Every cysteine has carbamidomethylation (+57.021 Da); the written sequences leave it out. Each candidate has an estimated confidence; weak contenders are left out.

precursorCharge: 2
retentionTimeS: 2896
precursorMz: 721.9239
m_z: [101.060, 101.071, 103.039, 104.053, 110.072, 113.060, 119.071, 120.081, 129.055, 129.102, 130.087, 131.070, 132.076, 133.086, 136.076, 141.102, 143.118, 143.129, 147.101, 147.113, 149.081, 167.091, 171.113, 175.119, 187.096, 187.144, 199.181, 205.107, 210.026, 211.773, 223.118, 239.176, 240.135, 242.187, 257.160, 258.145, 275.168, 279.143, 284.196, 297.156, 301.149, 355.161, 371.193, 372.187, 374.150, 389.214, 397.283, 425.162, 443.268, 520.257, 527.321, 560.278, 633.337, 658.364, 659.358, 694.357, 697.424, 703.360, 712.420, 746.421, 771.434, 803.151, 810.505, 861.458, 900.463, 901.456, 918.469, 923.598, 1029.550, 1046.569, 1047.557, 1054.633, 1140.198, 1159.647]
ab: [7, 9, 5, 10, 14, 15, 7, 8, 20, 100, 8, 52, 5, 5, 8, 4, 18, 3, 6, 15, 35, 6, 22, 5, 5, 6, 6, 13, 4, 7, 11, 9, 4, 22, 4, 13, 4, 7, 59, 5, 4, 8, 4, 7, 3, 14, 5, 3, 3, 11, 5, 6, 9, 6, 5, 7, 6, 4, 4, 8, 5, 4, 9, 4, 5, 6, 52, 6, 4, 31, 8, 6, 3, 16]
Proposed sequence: GLILKGDILMNQK
Reliability: 99%
Modifications: none
Calculated monoisotopic mass: 1441.8327 Da
Precursor mass error: +0.4 ppm
Explained intensity: 58%
Bonds covered: 11 of 12
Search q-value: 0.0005
Protein match: Protein O-mannosyl-transferase TMTC3 (TMTC3, Q6ZXV5)
Species: Homo sapiens
Neutral mass: 1441.833 Da
Residues whose order the peaks leave open: G1-L2
Matched peaks: y1+ at 147.113, y2+ at 275.168, y3+ at 389.214, y4+ at 520.257, y5+ at 633.337, y6+ at 746.421, y7+ at 861.458, y8+ at 918.469, y9+ at 1046.569, y10+ at 1159.647, b2+ at 171.113, b3+ at 284.196, b4+ at 397.283, b7+ at 697.424, b8+ at 810.505, b9+ at 923.598, b10+ at 1054.633, y1-H2O+ at 129.102, y1-NH3+ at 130.087, y2-H2O+ at 257.160, y2-NH3+ at 258.145, y3-NH3+ at 372.187, y8-H2O+ at 900.463, y8-NH3+ at 901.456, y9-NH3+ at 1029.550, a2+ at 143.118, LK internal at 242.187, KGD internal at 301.149, MNQ internal at 374.150, immonium Q at 101.071, immonium M at 104.053

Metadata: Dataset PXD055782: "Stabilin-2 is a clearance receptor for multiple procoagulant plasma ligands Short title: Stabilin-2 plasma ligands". Sample species: Homo sapiens. Recorded for this sample: material: cultured cells incubated with human plasma; treatment: human plasma and biotin (TurboID proximity labeling); extract: streptavidin pull-down of biotinylated proteins. Digest: trypsin. The spectra come from Q Exactive, and fragmentation was by HCD.